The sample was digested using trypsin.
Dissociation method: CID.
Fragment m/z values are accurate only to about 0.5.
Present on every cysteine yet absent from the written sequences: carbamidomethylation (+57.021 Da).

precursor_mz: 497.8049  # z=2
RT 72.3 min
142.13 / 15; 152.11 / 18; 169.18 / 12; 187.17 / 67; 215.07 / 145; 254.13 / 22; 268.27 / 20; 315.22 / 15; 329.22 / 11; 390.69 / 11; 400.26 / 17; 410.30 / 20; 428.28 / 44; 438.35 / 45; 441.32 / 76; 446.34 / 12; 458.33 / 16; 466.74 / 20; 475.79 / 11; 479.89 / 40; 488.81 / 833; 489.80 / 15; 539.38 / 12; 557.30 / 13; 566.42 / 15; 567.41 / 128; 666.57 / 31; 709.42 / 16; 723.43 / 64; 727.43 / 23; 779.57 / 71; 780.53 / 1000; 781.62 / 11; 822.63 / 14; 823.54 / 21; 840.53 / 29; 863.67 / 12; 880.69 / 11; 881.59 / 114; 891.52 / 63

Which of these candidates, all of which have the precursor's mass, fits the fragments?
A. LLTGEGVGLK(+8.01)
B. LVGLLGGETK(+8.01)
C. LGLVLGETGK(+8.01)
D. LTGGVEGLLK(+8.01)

Which one? D, LTGGVEGLLK(+8.01).

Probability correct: 99%
Marked peaks: y2 = 268.27, y4 = 438.35, y5 = 567.41, y6 = 666.57, y7 = 723.43, y8 = 780.53, y9 = 881.59, y9^2 = 441.32, b2 = 215.07, b5 = 428.28, b6 = 557.30, b8 = 727.43, b9 = 840.53, b3-H2O = 254.13, b9-NH3 = 823.54, a2 = 187.17, prec-H2O^2 = 488.81, y8 iso1 = 781.62